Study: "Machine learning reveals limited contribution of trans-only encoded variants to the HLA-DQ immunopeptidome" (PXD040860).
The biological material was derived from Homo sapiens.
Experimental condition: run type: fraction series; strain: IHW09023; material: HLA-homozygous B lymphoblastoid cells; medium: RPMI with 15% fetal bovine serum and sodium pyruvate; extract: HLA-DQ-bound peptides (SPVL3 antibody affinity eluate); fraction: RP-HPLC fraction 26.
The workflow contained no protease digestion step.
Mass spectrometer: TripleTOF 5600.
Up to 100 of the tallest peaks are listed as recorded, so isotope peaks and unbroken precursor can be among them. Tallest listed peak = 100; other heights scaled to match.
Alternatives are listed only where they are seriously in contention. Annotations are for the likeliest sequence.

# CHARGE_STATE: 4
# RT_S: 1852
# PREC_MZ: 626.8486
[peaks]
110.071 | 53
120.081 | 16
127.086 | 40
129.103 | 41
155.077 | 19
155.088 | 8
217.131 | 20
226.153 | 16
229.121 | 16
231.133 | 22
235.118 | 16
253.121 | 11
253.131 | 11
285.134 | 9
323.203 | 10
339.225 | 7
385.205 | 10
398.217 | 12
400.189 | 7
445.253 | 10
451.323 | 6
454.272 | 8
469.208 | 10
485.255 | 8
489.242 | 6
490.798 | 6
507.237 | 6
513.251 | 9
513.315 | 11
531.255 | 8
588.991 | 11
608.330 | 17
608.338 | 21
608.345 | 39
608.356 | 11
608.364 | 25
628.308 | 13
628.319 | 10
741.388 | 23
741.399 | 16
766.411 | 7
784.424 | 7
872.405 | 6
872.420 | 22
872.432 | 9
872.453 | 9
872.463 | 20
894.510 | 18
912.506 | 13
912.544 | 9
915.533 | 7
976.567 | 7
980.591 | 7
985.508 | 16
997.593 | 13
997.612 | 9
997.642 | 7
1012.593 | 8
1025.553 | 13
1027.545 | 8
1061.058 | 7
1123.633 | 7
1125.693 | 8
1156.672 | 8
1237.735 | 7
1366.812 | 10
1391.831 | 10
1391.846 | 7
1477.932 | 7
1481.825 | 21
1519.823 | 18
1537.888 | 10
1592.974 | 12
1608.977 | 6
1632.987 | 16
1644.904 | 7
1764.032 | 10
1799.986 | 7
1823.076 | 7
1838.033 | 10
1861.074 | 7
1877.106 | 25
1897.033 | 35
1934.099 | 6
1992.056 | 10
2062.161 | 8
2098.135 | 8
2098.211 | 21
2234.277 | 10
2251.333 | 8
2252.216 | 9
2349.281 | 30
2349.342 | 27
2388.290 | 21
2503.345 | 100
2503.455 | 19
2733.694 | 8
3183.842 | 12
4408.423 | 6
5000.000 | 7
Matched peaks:
253.131 y2
400.189 y3
741.388 y6
872.432 y7
985.508 y8
1897.033 y15
155.077 b2
608.338 b6
1391.831 b12
1519.823 b13
1632.987 b14
1764.032 b15
1877.106 b16
1992.056 b17
2252.216 b19
235.118 y2-H2O
2234.277 b19-H2O
127.086 a2
323.203 internal PPK
398.217 internal IFH
513.251 internal DIFH
513.315 internal DIRK
110.071 imm. H
120.081 imm. F
Putative peptide: GPPKLDIRKEEKQIMIDIFHP 99%
Modifications: none; Chemical formula: C114H186N30O31S; Calculated monoisotopic mass: 2503.3621 Da; Share of listed intensity explained: 30%; Bonds covered: 10 of 20; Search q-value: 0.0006; Source protein: Interferon gamma receptor 1 (IFNGR1, P15260); Location: 128-148; Precursor neutral mass: 2503.365 Da